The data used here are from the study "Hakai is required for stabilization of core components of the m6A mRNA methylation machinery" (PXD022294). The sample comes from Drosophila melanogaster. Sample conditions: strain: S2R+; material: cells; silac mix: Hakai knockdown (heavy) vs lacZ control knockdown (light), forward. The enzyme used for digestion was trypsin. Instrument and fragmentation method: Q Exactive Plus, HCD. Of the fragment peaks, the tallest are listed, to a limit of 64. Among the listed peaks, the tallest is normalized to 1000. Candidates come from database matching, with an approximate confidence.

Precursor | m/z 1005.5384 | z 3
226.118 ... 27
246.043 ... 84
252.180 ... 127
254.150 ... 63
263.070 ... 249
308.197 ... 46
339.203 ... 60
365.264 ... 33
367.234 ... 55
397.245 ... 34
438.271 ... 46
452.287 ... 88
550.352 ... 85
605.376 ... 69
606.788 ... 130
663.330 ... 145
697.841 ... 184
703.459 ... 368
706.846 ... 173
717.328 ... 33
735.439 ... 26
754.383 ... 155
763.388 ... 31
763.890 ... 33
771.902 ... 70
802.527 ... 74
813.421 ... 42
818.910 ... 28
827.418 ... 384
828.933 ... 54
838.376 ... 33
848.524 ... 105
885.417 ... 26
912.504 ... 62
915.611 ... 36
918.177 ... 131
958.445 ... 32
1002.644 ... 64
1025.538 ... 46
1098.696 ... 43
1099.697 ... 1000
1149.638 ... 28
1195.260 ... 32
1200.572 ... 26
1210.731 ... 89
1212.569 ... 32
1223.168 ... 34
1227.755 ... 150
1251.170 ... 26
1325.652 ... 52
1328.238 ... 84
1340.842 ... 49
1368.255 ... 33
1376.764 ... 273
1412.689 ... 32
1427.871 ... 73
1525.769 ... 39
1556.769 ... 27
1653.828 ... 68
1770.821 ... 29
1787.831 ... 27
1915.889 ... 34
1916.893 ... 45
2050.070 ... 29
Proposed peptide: DM[Oxidation]PPLFNFTEHELSIQPSLVPQLLPK[Label:13C(6)15N(2)]
Confidence in the match: confident
Modifications: oxidation on M2 and a heavy SILAC label on K26
Precursor mass error: +7.3 ppm
Share of listed intensity explained: 60%
Bonds covered: 14 of 25
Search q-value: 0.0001
Measured neutral mass: 3013.593 Da
Order not fixed by the main ion series: D1-M2, P4-L5, N7-L13, P21-L23, P25-K26
Peak labels: y2 (252.18); y3 (365.26); y6 (703.46); y7 (802.53); y8 (915.61); y9 (1002.64); y10 (1099.70); y10 2+ (550.35); y11 (1227.76); y12 (1340.84); y13 (1427.87); y20 2+ (1149.64); y21 2+ (1223.17); y23 2+ (1328.24); y24 2+ (1376.76); y24 3+ (918.18); b2 (263.07); b6 (717.33); b15 (1787.83); b16 (1915.89); b16 2+ (958.45); y11-NH3 (1210.73); y11-H2O 2+ (605.38); y24-NH3 2+ (1368.26); b15-H2O 2+ (885.42); int. QP (226.12); int. PPL (308.20); int. IQP (339.20); int. PSLV (397.25); int. LVPQ (438.27); int. PQLL (452.29); b16 M+1 (1916.89)